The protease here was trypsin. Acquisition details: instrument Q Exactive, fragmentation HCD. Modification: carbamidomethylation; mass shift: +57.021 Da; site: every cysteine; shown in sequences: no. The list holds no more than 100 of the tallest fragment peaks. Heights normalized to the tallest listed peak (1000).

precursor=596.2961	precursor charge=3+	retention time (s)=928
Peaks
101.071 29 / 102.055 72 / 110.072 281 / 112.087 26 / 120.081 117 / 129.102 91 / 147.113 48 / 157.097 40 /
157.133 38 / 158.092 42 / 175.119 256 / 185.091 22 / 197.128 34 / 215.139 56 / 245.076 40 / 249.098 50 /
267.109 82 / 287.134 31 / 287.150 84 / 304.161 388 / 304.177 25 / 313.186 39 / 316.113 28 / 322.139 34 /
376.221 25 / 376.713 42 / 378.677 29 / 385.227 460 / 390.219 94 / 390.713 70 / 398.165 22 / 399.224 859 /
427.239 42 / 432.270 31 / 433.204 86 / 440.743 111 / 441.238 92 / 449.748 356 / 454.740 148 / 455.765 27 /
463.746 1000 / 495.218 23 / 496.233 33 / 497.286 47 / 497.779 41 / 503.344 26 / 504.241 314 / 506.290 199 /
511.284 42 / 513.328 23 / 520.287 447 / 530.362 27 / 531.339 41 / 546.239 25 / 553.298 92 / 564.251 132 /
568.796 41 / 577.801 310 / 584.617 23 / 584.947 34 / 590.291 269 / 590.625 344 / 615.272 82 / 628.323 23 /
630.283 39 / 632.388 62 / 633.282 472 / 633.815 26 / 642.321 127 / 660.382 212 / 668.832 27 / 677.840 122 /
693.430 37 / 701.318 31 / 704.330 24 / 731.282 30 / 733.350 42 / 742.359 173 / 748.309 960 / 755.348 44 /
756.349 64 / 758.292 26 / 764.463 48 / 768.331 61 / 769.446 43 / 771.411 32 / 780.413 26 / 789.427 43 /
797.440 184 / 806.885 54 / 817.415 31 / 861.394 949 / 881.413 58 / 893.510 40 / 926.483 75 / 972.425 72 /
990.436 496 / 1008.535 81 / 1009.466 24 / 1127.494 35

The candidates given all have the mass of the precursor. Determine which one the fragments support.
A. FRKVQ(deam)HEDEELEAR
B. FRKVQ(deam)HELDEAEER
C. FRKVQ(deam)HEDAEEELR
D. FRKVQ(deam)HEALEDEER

Select B (FRKVQ(deam)HELDEAEER). In terms of matched b and y ions, the counts are 15 for A, 24 for B, 15 for C and 18 for D.

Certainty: 0.99
Peak annotations:
* 175.119 = y1
* 304.161 = y2
* 433.204 = y3
* 504.241 = y4
* 633.282 = y5
* 748.309 = y6
* 861.394 = y7
* 990.436 = y8
* 1127.494 = y9
* 564.251 = y9++
* 304.177 = b2
* 432.270 = b3
* 531.339 = b4
* 660.382 = b5
* 797.440 = b6
* 399.224 = b6++
* 926.483 = b7
* 463.746 = b7++
* 520.287 = b8++
* 577.801 = b9++
* 642.321 = b10++
* 677.840 = b11++
* 742.359 = b12++
* 806.885 = b13++
* 158.092 = y1-NH3
* 287.134 = y2-NH3
* 615.272 = y5-H2O
* 731.282 = y6-NH3
* 972.425 = y8-H2O
* 287.150 = b2-NH3
* 513.328 = b4-H2O
* 780.413 = b6-NH3
* 390.219 = b6-H2O++
* 390.713 = b6-NH3++
* 454.740 = b7-H2O++
* 511.284 = b8-H2O++
* 568.796 = b9-H2O++
* 668.832 = b11-H2O++
* 733.350 = b12-H2O++
* 503.344 = a4
* 632.388 = a5
* 769.446 = a6
* 590.291 = precursor-H2O+++
* 590.625 = precursor-NH3+++
* 245.076 = internal DE
* 267.109 = internal Q(deam)H
* 316.113 = internal DEA
* 495.218 = internal VQ(deam)HE
* 102.055 = imm E
* 110.072 = imm H
* 112.087 = imm R-NH3
* 120.081 = imm F